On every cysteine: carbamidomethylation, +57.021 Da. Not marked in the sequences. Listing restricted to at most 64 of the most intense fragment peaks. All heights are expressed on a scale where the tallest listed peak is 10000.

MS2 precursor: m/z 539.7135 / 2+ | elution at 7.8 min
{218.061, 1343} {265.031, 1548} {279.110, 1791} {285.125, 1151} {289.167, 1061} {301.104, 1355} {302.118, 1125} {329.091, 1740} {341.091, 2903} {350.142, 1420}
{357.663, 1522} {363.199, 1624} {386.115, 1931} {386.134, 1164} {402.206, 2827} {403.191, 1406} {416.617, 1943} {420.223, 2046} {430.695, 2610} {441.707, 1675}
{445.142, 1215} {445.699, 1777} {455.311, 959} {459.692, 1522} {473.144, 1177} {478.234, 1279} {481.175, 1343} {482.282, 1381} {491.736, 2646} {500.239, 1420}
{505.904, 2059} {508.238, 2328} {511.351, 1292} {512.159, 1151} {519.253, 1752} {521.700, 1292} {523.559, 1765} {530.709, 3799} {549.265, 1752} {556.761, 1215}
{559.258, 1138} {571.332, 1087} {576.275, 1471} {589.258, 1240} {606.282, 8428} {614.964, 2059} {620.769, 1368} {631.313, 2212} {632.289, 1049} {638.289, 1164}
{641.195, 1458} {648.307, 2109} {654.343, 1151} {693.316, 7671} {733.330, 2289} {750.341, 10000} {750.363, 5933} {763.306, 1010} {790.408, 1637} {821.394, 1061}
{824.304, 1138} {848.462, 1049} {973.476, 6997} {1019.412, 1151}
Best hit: CGQ(-17.03)GSGEGSTR - 0.90
PTMs: ammonia loss on Q3 | Elemental formula: C39H63N15O19S | Error: -1.9 ppm | Share of listed intensity explained: 38% | Backbone bonds with an ion: 8 of 10 | Protein's organism: Mus musculus | Stretches of unproven order: S9-R11
Fragment matches: 363.20 [y3], 420.22 [y4], 549.27 [y5], 606.28 [y6], 693.32 [y7], 750.34 [y8], 459.69 [y10++], 218.06 [b2], 329.09 [b3], 386.12 [b4], 473.14 [b5], 402.21 [y4-H2O], 403.19 [y4-NH3], 589.26 [y6-NH3], 512.16 [b6-H2O], 641.20 [b7-H2O], 530.71 [p-H2O++]

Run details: The sample under study is from Mus musculus. The sample: material: bone marrow myeloma cells; treatment: immunoprecipitation with anti-YBX1 antibody; extract: YBX1 immunoprecipitate, in-gel trypsin digest. The digest was prepared with trypsin. The peptide ions were fragmented by CID; the mass spectrometer was Q Exactive HF.